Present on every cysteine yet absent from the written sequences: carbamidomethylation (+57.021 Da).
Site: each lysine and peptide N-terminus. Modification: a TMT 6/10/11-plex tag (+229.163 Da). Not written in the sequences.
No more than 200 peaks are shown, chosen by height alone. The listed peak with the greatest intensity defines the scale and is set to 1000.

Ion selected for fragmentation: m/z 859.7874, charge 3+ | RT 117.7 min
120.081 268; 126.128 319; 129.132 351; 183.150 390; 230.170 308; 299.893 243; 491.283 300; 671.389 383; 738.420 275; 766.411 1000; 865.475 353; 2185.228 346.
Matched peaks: 671.389 (y6); 491.283 (b2); 766.411 (b4); 865.475 (b5); 120.081 (imm. F); 230.170 (whole tag); 126.128 (tag reporter); 129.132 (tag reporter)
Candidate sequences: {"NFFQVITPLGSQVMDATNPIR": 0.60, "something unlisted": 0.40}
Measured neutral mass: 2576.340 Da

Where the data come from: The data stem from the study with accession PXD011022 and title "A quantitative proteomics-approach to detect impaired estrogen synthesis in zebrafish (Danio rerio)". The specimen is from Danio rerio. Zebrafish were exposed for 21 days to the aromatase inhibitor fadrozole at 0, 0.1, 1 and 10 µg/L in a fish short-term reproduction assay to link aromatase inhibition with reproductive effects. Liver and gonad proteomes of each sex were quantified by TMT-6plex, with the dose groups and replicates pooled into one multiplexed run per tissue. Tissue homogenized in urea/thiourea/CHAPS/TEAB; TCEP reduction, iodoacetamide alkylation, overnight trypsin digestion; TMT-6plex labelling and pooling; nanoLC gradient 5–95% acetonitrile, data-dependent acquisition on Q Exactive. Sample conditions: material: testis; time: 21 days exposure. The digest was prepared with trypsin. Instrument for these spectra: Q Exactive.